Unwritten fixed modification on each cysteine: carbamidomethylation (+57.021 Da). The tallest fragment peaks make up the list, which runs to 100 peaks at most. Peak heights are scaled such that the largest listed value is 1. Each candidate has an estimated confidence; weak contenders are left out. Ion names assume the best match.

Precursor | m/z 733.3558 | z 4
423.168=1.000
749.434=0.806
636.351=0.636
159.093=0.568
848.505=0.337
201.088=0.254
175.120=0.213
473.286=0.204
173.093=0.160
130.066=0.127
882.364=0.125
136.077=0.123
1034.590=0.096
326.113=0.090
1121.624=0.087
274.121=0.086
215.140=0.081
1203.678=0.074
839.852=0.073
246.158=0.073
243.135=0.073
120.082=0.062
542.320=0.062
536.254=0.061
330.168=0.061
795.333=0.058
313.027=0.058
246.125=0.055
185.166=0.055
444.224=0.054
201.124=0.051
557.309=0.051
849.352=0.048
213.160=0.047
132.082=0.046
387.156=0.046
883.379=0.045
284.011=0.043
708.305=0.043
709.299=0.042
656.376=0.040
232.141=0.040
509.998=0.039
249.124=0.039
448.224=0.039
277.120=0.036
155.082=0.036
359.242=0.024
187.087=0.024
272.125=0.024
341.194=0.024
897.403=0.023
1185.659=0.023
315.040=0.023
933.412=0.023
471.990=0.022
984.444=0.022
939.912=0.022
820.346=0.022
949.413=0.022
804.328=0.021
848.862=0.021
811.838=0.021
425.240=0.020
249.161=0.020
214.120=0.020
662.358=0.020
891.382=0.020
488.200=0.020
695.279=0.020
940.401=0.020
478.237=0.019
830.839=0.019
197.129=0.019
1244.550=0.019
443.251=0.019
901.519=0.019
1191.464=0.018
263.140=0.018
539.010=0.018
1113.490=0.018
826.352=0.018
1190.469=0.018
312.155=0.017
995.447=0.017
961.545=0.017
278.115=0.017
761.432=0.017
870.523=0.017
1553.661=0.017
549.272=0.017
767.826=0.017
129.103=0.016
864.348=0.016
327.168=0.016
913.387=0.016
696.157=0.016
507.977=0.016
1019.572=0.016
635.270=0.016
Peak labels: 175.120: y1 +R, 246.158: y2 +A, 359.242: y3 +L, 473.286: y4 +N, 636.351: y5 +Y, 749.434: y6 +L, 848.505: y7 +V, 1034.590: y8 +W, 1121.624: y9 +S, 201.088: b2 +AE, 272.125: b3 +A, 387.156: b4 +D, 488.200: b5 +T, 635.270: b6 +F, 913.387: b8 +MF, 820.346: b16 2+, 848.862: b17 2+ +G, 767.826: b15-H2O 2+, 839.852: b17-H2O 2+, 939.912: b19-H2O 2+, 173.093: a2, 185.166: int VL-CO, 201.124: int LS, 213.160: int VL, 246.125: int SW-CO, 249.124: int TF, 274.121: int SW, 278.115: int YN, 444.224: int GLSW, 120.082: imm(F), 136.077: imm(Y), 159.093: imm(W)
Sequences that fit: {"AEADTFMFGGHDTTASGLSWVLYNLAR": "high"}
PTMs: none
Molecular formula: C131H192N34O41S
Calculated mass: 2929.3705 Da
Matched intensity: 57%
Bonds covered: 17 of 26
Neutral mass: 2929.394 Da
Residues the ladder does not order: A1-E2, M7-F8, G9-S16

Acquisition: The material is from Homo sapiens. Proteolytic enzyme: trypsin. Ions fragmented via HCD.